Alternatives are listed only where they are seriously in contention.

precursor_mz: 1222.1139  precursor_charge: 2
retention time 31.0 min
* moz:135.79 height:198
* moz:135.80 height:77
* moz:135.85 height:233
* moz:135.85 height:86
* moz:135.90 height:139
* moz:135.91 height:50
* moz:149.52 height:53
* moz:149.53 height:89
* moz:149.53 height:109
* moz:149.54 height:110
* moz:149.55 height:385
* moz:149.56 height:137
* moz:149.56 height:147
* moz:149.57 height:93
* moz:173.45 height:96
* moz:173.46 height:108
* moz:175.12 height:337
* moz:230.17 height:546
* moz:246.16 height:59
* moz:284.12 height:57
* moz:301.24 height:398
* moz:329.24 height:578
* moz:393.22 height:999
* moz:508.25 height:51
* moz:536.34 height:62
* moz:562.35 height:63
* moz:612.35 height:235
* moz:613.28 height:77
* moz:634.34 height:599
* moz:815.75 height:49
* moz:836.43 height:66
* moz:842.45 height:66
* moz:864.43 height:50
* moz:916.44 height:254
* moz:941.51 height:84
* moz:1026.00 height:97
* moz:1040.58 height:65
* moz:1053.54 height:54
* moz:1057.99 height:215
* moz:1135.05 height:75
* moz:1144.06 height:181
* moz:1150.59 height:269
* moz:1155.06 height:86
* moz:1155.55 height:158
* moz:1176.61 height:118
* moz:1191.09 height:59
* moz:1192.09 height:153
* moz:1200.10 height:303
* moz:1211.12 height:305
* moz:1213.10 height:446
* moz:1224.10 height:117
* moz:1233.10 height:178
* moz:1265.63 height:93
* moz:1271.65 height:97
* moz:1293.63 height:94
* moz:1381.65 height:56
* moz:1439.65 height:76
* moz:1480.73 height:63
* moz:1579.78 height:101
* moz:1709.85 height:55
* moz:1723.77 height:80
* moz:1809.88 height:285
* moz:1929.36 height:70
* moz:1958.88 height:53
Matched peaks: y1 175.12 | y2 246.16 | y3 393.22 | y4 508.25 | y9 1053.54 | y10 1150.59 | y12 1381.65 | y13 1480.73 | y14 1579.78 | y16 1809.88 | y19^2+ 1057.99 | b1 329.24 | b4 634.34 | b6 864.43 | b10 1293.63 | a1 301.24 | a6 836.43 | a10 1265.63 | parent-H2O^2+ 1213.10 | tag ion 230.17
ID: [TMT6plex]-VPADTEVVC[Carbamidomethyl]APPTAYIDFAR with a sodium ion in place of a proton (+21.982 Da) (unlocalised)
Confidence: 90%
Lower-ranked matches: none
Source protein: Triosephosphate isomerase (TPI1, P60174)
Location: 34-53

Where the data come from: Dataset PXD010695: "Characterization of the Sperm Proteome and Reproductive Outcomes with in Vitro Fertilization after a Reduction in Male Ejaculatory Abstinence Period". The biological source of the sample is Homo sapiens. Sample conditions: material: sperm from semen; clinical group: normal. The protein sample was treated with trypsin for digestion. Fragmentation was carried out by HCD, with Orbitrap Fusion as the instrument.